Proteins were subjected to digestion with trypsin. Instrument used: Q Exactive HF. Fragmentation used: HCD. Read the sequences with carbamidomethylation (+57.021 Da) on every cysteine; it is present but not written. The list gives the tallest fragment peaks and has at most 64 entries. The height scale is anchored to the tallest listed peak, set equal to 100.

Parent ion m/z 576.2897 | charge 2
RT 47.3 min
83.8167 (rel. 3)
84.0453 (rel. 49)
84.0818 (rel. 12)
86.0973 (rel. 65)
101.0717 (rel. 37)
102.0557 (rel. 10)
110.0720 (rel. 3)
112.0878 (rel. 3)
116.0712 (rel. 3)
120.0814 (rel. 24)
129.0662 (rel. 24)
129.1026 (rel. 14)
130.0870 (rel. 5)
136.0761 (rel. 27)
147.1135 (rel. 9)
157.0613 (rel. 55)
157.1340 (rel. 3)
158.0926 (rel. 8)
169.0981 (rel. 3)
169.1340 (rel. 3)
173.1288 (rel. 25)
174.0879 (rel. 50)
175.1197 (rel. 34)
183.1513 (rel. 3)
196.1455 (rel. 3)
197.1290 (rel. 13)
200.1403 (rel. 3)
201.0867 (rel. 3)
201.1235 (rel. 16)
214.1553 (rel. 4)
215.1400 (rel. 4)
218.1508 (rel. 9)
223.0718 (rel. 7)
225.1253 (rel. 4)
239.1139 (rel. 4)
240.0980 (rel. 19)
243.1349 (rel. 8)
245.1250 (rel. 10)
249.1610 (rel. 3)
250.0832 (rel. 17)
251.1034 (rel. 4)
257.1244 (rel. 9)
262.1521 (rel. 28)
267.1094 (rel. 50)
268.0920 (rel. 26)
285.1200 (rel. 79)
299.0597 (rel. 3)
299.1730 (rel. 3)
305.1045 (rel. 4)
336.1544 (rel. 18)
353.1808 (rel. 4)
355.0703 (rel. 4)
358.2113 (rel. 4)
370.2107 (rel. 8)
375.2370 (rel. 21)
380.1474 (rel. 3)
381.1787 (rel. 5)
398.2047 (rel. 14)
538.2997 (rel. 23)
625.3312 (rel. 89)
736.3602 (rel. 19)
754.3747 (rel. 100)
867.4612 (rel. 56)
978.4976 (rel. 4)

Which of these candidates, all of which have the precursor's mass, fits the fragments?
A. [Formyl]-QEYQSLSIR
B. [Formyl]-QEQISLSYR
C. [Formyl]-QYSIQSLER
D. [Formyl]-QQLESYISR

The answer is D.

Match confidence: very likely, 90%
Matched peaks:
mz,ion
84.0453,immonium E-H2O
86.0973,immonium L/I
101.0717,immonium Q
102.0557,immonium E
112.0878,immonium R-NH3
129.0662,a(1)
136.0761,immonium Y
157.0613,b(1)
158.0926,y(1)-NH3
173.1288,internal-IS-CO
175.1197,y(1)
201.1235,internal-IS
215.1400,internal-LE-CO
225.1253,internal-LE-H2O
243.1349,internal-LE
245.1250,y(2)-NH3
251.1034,internal-SY
257.1244,a(2)
262.1521,y(2)
267.1094,b(2)-H2O
268.0920,b(2)-NH3
285.1200,b(2)
358.2113,y(3)-NH3
370.2107,a(3)
375.2370,y(3)
380.1474,internal-ESY
381.1787,b(3)-NH3
398.2047,b(3)
538.2997,y(4)
625.3312,y(5)
736.3602,y(6)-H2O
754.3747,y(6)
867.4612,y(7)
978.4976,y(8)-NH3